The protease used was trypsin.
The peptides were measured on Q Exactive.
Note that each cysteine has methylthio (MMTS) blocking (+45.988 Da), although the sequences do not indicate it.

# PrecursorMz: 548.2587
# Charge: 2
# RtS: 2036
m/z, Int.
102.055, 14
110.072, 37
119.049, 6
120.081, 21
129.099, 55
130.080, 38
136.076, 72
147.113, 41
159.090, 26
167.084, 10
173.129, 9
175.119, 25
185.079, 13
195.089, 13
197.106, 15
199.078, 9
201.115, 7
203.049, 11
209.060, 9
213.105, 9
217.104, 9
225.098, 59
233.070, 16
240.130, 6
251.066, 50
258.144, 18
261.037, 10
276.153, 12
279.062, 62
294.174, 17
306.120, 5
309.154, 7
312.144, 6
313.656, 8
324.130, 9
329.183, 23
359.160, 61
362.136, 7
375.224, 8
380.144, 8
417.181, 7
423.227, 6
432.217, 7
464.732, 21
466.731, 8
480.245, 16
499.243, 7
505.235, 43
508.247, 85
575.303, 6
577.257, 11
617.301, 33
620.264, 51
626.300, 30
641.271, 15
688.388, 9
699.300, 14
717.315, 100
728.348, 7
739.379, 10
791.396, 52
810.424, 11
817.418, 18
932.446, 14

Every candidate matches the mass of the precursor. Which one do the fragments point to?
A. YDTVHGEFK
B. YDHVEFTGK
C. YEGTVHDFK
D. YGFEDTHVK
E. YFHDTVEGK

Option A, YDTVHGEFK. Compare the matched b and y ions: 9 for A, 4 for B, 3 for C, 4 for D and 3 for E.

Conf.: very high, 98%
Marked peaks:
immonium Y	136.076
y1	147.113
immonium H	110.072
y5	617.301
immonium F	120.081
y7	817.418
y4	480.245
y8	932.446
immonium E	102.055
internal HGE	324.130
b3	380.144
y8++	466.731
y5++	309.154
b3-H2O	362.136
y3	423.227
internal HGE-H2O	306.120